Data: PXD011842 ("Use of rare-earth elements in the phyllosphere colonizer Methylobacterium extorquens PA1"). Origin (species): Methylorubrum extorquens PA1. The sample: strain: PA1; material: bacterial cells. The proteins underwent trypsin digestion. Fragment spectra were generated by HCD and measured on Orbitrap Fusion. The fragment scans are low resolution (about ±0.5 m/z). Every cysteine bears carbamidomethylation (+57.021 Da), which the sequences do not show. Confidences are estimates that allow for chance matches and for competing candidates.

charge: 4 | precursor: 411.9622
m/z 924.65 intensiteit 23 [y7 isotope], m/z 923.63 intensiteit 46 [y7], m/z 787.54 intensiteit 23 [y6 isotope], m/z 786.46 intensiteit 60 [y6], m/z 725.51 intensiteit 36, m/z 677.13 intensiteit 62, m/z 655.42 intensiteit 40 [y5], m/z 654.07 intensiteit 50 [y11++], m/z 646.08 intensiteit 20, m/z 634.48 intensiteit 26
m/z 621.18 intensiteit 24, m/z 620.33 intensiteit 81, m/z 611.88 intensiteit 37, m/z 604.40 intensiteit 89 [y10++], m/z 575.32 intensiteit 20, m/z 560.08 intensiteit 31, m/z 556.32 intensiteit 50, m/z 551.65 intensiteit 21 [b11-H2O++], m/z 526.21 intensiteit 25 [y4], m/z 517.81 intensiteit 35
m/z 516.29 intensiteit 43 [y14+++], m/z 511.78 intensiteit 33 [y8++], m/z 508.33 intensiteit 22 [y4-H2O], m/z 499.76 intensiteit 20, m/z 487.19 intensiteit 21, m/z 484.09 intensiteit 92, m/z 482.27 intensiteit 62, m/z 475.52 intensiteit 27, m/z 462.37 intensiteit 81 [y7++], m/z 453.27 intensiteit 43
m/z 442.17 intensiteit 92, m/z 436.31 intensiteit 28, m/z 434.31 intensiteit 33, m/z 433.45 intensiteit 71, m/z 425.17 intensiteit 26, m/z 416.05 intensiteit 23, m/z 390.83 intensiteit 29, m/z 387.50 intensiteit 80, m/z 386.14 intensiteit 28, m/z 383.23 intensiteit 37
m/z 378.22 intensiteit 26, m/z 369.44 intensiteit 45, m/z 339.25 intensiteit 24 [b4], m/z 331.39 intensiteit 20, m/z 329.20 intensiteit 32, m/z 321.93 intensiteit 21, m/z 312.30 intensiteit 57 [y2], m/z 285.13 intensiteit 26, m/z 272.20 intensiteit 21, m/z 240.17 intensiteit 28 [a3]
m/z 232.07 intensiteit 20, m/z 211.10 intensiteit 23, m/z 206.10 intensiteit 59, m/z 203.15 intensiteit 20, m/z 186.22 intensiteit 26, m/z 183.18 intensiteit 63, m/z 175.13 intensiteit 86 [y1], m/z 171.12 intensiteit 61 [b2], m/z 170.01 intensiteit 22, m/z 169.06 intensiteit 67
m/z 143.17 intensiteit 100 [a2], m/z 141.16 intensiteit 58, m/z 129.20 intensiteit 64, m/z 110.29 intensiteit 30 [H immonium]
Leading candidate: VAPAVANVHMEDVHR
Chance of being right: 0.99
Monoisotopic mass: 1643.8202 Da; Intensity explained: 35%; Protein: Dihydroxy-acid dehydratase (ilvD, A0AAX3WB59); Protein positions: 314-328; Organism: Methylorubrum extorquens; Residues whose order the peaks leave open: P3-A4, A6-N7, D12-V13